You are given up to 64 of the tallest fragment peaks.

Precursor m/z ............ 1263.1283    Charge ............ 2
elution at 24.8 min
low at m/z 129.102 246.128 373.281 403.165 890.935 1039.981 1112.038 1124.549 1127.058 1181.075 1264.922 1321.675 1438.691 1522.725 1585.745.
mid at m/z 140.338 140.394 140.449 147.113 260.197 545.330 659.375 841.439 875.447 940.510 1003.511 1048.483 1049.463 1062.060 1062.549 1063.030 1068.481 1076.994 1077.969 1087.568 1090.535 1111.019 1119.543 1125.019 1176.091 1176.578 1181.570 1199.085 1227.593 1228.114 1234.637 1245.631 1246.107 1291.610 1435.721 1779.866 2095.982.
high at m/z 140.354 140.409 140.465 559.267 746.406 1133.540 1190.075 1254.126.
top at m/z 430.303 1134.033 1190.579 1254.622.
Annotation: 147.113 -> y1+; 260.197 -> y2+; 373.281 -> y3+; 430.303 -> y4+; 545.330 -> y5+; 659.375 -> y6+; 746.406 -> y7+; 875.447 -> y8+; 1003.511 -> y10+; 1090.535 -> y11+; 1291.610 -> y13+; 1438.691 -> y14+; 1585.745 -> y15+; 1062.060 -> y20++; 1176.091 -> y22++; 403.165 -> b3+; 559.267 -> b4+; 841.439 -> b7+; 940.510 -> b8+; 1087.568 -> b9+; 1234.637 -> b10+; 1321.675 -> b11+; 1435.721 -> b12+; 1522.725 -> b13+; 1779.866 -> b16+; 2095.982 -> b19+; 1048.483 -> b19++; 1076.994 -> b20++; 1133.540 -> b21++; 1190.075 -> b22++; 129.102 -> y1-H2O+; 1039.981 -> b19-NH3++; 1068.481 -> b20-NH3++; 1124.549 -> b21-H2O++; 1125.019 -> b21-NH3++; 1181.075 -> b22-H2O++; 1181.570 -> b22-NH3++; 246.128 -> a2+; 1254.126 -> precursor-H2O++; 1254.622 -> precursor-NH3++; 1134.033 -> b21++ 13C; 1190.579 -> b22++ 13C
Match: C(pam)VERPGKVFFSNSGAESNDGLIK (prob. 90%)
Mods: propionamide on C1
Molecular formula: C109H173N31O36S
Precursor error: +1.6 ppm
Cleavages seen: 18 of 22
Organism: Akkermansia muciniphila

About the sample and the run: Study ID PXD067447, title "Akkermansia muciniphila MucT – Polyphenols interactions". Species sampled: Akkermansia muciniphila ATCC BAA-835. The digest was prepared with trypsin. How were the spectra acquired? On Orbitrap Exploris 480, using HCD.